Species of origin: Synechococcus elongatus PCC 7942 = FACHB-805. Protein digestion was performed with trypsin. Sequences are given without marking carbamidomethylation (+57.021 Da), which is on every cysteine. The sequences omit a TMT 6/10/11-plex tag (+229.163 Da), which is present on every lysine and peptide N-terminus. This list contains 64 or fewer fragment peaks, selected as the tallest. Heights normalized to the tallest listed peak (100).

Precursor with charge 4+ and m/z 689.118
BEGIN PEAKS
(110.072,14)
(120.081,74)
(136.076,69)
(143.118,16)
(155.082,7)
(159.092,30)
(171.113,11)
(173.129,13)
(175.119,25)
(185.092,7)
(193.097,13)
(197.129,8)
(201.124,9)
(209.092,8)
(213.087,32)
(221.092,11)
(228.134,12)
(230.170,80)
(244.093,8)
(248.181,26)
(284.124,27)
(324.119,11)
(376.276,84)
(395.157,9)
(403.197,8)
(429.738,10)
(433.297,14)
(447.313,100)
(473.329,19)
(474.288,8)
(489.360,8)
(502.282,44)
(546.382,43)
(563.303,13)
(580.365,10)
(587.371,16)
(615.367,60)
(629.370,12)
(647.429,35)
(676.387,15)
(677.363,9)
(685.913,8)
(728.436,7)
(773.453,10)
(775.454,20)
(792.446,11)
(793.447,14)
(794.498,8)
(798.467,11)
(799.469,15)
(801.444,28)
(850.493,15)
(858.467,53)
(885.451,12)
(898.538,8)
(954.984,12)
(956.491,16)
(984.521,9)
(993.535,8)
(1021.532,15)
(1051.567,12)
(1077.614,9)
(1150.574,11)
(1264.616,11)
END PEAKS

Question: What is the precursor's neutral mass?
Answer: First m/z − 1.00728, then × 4: 2752.443 Da.

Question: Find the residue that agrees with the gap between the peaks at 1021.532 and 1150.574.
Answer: The gap comes to 129.042. The residue that fits is glutamate (E), residue mass 129.043.

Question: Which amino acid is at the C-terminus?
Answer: K (lysine).

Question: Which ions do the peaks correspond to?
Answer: {"376.276": "y1 +K", "447.313": "y2 +A", "546.382": "y3 +V", "647.429": "y4 +T", "794.498": "y5 +F", "1077.614": "y8 +PDA", "502.282": "b3 +SGQ", "615.367": "b4 +L", "801.444": "b5 +W", "858.467": "b6 +G", "1021.532": "b7 +Y", "1150.574": "b8 +E", "1264.616": "b9 +N", "793.447": "y13-H2O 2+", "474.288": "a3", "587.371": "a4", "773.453": "a5", "993.535": "a7", "143.118": "internal-LG-CO", "171.113": "internal-LG", "173.129": "internal-TV-CO", "185.092": "internal-PD-CO", "193.097": "internal-GY-CO", "201.124": "internal-TV", "213.087": "internal-PD", "221.092": "internal-GY", "228.134": "internal-NL", "244.093": "internal-EN", "284.124": "internal-PDA", "120.081": "immonium F", "136.076": "immonium Y", "159.092": "immonium W", "230.170": "cleaved tag"}

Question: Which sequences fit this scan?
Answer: SGQLWGYENLGIEPDAFTVAK
Confidence: 99%
Other contenders: none close

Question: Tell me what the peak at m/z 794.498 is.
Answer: For m/z 794.498, the assignment is y5: the last 5 residues (FTVAK), charge 1+.

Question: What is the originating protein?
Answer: Acetylornithine aminotransferase (argD, Q31PP6), residues 251 to 271; the same sequence is also encoded elsewhere (other genes: 1).

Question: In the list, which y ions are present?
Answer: y1, y2, y3, y4, y5 and y8.